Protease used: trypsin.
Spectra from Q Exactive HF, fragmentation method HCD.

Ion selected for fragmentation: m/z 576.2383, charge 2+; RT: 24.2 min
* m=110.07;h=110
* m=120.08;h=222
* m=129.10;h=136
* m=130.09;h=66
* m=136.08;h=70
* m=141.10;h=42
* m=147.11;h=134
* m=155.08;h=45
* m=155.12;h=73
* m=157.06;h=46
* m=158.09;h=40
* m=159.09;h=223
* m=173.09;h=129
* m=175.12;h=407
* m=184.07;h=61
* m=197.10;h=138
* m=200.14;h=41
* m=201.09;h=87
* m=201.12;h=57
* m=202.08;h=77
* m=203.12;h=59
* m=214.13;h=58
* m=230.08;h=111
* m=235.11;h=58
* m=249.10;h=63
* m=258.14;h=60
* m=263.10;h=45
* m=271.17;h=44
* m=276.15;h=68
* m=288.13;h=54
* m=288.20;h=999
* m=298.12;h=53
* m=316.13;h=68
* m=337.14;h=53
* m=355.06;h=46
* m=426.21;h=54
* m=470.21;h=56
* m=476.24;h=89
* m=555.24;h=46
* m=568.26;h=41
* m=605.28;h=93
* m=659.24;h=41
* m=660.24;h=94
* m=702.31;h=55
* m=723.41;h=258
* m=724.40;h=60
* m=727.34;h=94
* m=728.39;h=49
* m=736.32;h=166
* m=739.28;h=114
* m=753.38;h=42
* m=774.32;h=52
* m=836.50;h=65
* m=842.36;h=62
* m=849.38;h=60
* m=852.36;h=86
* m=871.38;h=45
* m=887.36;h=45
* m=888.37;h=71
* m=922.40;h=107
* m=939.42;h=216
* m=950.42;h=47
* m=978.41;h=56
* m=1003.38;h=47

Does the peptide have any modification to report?
Modifications to report: none.

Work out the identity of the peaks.
147.11,y1
276.15,y2
476.24,y4
605.28,y5
736.32,y6
922.40,y7
230.08,b2
129.10,y1-H2O
130.09,y1-NH3
258.14,y2-H2O
202.08,a2
159.09,imm(W)

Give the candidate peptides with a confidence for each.
1. NDWMEAEEK (confidence 99%)

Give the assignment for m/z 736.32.
m/z 736.32 is identified as y6, representing the last 6 residues (MEAEEK), charge 1+.

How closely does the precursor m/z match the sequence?
That is an error of +1.7 ppm, since the calculated m/z is 576.2373.

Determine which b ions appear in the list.
b2.

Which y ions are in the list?
y1, y2, y4, y5, y6 and y7.